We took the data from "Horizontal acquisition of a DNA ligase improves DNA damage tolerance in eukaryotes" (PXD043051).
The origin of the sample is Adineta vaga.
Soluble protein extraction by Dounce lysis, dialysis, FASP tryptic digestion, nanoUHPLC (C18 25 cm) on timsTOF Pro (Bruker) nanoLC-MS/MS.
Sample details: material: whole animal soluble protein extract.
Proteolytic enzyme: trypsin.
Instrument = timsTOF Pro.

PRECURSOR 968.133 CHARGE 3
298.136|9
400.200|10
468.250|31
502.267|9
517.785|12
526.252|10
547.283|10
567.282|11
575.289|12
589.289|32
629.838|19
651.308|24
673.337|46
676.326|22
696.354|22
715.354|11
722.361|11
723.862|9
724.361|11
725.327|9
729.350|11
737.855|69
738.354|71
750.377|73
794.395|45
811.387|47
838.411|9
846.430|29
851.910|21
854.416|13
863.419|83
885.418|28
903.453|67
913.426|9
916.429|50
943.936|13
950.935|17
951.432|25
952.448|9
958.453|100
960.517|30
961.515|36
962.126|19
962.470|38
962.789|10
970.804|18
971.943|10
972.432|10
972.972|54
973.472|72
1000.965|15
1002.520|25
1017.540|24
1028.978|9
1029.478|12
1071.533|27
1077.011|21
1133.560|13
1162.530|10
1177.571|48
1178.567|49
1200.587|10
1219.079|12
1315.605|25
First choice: MVLN[Ammonia-loss]GELDHLPEGAFYMVGGIEDVSAR 0.30
Measured neutral mass: 2901.377 Da
Assignments: 547.283 is y5, 567.282 is y11^2+, 676.326 is y6, 846.430 is y8, 885.418 is b16^2+, 903.453 is y9, 950.935 is b17^2+, 951.432 is b17^2+ isotope, 962.126 is prec-H2O^3+, 1002.520 is y10, 1028.978 is b19^2+, 1029.478 is b19^2+ isotope, 1133.560 is y11